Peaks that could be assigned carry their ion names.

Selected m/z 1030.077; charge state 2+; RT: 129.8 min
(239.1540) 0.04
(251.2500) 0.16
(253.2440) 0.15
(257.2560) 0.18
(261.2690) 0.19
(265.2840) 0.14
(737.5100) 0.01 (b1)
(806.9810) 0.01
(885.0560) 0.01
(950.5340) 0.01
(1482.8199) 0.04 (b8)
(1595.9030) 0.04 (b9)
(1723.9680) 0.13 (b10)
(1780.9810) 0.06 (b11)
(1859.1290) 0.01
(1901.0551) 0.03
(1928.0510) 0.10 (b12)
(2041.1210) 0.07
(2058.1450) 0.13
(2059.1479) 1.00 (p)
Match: [+304.2071]-K[+304.2071]LADQC[+57.0215]TGLQGFL [almost certain]
PTMs: a TMTpro tag on the N-terminus, a TMTpro tag on K1 and carbamidomethylation on C6
Calculated mass: 2058.1429 Da
Matched intensity: 55%
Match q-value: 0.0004
Neutral mass: 2058.139 Da
Cleavage: one end was not made by the enzyme
Order not fixed by the main ion series: L2-G8

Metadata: The material is from Cricetulus griseus. Conditions of this sample: run type: fraction series; strain: CHO-K1 GS; material: cells; extract: tryptic peptides, high pH reversed-phase fraction; fraction: fraction 4. Digestion of the proteins employed trypsin. The peptides were measured on timsTOF Pro.